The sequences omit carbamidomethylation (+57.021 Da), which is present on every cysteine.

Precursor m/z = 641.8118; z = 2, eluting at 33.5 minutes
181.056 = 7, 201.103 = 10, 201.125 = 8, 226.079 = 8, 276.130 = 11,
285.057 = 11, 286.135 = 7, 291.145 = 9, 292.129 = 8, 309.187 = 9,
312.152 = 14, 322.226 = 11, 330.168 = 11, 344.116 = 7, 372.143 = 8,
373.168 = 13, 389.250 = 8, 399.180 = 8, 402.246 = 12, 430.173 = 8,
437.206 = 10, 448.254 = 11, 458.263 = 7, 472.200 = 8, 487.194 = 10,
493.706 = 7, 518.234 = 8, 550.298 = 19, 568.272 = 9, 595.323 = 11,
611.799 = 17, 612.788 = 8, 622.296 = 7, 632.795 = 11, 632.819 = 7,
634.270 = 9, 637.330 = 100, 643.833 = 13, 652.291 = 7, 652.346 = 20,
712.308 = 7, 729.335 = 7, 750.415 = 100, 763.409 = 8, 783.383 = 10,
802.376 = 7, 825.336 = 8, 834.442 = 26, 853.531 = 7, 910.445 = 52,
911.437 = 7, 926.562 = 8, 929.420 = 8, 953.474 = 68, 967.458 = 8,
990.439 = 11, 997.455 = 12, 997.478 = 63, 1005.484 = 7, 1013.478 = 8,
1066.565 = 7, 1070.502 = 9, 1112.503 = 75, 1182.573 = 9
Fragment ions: y4 550.298; y5 637.330; y6 750.415; y7 910.445; y8 997.478; y9 1112.503; b4 373.168; internal LS 201.125
Best match: GLDSCLSFLDR (0.99)
Mods: only the fixed ones
Error: +5.2 ppm
Matched intensity: 42%
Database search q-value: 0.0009
Species: Mus musculus
Neutral mass: 1281.609 Da
Order taken from the database: G1-L2, F8-R11

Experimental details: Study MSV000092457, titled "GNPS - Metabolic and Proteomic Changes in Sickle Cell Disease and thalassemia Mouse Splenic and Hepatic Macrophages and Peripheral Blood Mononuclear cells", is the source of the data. The sample analysed here came from Mus musculus. The study asks how macrophage metabolism and proteome are reprogrammed in two mouse models of beta-globin disorders: Berkeley sickle cell mice (Berk-ss) and beta-thalassemia mice (Hbbth3/+). Both are compared with background C57BL6/J mice. Spleen macrophages, liver macrophages and peripheral blood mononuclear cells were profiled by metabolomics and proteomics. Sample conditions: material: spleen macrophages; health: beta-thalassemia; genotype: Hbbth3/+ (heterozygous beta1/beta2 globin deletion). Cleavage enzyme: trypsin. Measurements were performed with timsTOF Pro 2 as the instrument.